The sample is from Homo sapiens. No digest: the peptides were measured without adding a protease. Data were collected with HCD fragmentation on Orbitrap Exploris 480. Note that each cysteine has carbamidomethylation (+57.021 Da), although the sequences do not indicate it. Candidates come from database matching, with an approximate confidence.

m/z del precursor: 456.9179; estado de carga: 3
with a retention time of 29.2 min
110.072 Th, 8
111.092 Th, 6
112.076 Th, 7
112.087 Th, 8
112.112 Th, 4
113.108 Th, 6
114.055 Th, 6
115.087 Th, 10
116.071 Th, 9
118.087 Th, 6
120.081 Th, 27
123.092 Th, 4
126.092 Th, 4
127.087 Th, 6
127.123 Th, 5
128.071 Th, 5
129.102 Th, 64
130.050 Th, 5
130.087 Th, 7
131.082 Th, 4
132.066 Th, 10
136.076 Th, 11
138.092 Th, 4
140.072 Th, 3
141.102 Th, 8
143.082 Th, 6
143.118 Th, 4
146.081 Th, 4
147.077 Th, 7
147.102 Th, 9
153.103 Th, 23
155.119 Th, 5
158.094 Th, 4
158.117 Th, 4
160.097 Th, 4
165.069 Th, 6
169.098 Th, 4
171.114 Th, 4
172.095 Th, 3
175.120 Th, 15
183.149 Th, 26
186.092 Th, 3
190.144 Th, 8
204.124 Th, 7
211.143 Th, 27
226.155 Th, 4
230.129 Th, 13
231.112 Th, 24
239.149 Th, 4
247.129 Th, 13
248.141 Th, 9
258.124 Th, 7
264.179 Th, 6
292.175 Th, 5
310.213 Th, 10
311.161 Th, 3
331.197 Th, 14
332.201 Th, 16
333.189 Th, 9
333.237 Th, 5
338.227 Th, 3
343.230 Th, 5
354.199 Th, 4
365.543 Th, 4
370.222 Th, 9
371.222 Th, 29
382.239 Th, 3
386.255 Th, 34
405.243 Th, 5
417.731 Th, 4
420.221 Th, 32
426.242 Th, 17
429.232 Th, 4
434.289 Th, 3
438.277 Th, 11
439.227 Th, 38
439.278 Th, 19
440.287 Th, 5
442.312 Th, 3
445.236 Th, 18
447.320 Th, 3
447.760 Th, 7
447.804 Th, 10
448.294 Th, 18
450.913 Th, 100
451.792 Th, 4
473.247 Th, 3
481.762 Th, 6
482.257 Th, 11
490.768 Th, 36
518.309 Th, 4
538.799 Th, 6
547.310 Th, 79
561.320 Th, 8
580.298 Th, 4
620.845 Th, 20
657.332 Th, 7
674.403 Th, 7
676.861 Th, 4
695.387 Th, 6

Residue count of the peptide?
11 amino acid residues.

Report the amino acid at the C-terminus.
Arginine, R.

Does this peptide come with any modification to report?
No reportable modification.

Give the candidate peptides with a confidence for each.
1. QFLERFKSSAR (prob. 0.99)

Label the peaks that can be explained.
precursor-H2O^3+ 450.913, y9^2+ 547.310, y8^2+ 490.768, y4 420.221, Imm-F 120.081, y10^2+ 620.845, y1 175.120, y8-NH3^2+ 482.257, a2 248.141, y3 333.189, Imm-R-NH3 112.087, internal ERFK 561.320, b2-H2O 258.124, b5-NH3 657.332, y8-H2O^2+ 481.762, y9-NH3^2+ 538.799, y6 695.387, y7-NH3^2+ 417.731, y1-NH3 158.094

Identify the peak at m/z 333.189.
The annotation at m/z 333.189 is y3, which stands for the last 3 residues (SAR), charge 1+.

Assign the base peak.
Ion precursor-H2O^3+ is the peak at m/z 450.913: the whole peptide after loss of water.

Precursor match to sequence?
The computed m/z is 456.9176; the error is therefore +0.6 ppm.